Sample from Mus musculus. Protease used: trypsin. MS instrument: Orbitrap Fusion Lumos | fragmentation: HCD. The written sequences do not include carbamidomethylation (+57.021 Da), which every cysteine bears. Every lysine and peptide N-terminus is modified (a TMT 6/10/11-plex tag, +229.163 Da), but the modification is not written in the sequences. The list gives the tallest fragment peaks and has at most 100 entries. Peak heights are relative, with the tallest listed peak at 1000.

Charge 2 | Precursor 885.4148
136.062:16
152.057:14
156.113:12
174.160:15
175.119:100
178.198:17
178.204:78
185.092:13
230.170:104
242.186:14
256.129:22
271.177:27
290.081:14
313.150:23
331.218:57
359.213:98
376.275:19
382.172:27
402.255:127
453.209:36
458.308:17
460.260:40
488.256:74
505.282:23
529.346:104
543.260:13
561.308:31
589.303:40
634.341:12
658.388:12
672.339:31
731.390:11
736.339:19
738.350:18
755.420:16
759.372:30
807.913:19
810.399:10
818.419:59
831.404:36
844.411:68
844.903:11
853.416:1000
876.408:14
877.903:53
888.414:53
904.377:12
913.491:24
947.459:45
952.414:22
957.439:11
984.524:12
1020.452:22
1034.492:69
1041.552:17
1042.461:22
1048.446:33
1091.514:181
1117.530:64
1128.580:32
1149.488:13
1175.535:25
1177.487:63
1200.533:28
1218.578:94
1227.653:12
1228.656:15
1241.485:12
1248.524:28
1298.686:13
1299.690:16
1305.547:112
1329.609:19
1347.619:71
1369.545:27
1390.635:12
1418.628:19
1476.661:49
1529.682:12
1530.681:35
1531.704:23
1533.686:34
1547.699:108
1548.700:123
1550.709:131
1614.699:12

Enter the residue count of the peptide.
It contains 13 residues.

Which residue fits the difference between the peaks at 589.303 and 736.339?
Measured gap 147.036 versus residue mass 147.035: a match to methionine (M) with oxidation.

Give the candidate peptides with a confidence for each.
EETM(ox)SECEAGILR 0.99

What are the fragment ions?
y1 (175.119) | y4 (458.308) | y5 (529.346) | y6 (658.388) | y7 (818.419) | y8 (947.459) | y9 (1034.492) | b1 (359.213) | b2 (488.256) | b3 (589.303) | b4 (736.339) | b6 (952.414) | b8 (1241.485) | b10 (1369.545) | y2-NH3 (271.177) | y10-CH4SO (1117.530) | y11-CH4SO (1218.578) | y12-CH4SO (1347.619) | b4-CH4SO (672.339) | b5-CH4SO (759.372) | b6-CH4SO (888.414) | b7-CH4SO (1048.446) | b8-CH4SO (1177.487) | b9-CH4SO (1248.524) | b10-CH4SO (1305.547) | b11-CH4SO (1418.628) | a1 (331.218) | a2 (460.260) | a3 (561.308) | p-CH4SO^2 (853.416) | p-H2O^2 (876.408) | cleaved tag (230.170)

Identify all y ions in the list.
y1, y4, y5, y6, y7, y8 and y9.